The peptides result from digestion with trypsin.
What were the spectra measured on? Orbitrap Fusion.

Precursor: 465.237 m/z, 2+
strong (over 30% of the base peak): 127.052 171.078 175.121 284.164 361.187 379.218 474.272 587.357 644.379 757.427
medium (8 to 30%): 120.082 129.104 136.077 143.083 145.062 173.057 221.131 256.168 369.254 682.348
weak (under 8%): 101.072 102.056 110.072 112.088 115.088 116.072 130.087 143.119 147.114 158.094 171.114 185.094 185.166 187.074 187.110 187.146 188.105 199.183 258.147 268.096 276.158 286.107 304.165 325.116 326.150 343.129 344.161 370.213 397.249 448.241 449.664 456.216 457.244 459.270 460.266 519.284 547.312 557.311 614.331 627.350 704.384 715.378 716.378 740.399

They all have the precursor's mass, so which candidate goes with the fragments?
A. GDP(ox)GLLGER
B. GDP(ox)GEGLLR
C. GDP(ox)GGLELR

A. Series b and y, matched ions: 12 for A, 8 for B and 8 for C.

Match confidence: 90%
Fragment ions:
175.12 → y1
304.17 → y2
361.19 → y3
474.27 → y4
587.36 → y5
644.38 → y6
757.43 → y7
379.22 → y7++
173.06 → b2
286.11 → b3
343.13 → b4
456.22 → b5
158.09 → y1-NH3
344.16 → y3-NH3
457.24 → y4-NH3
627.35 → y6-NH3
740.40 → y7-NH3
370.21 → y7-H2O++
268.10 → b3-H2O
325.12 → b4-H2O
145.06 → a2
143.08 → int(P(ox)G-CO)
143.12 → int(GL-CO)
171.08 → int(P(ox)G)
171.11 → int(GL)
187.07 → int(GE)
284.16 → int(P(ox)GL)
397.25 → int(P(ox)GLL)
102.06 → imm(E)
112.09 → imm(R-NH3)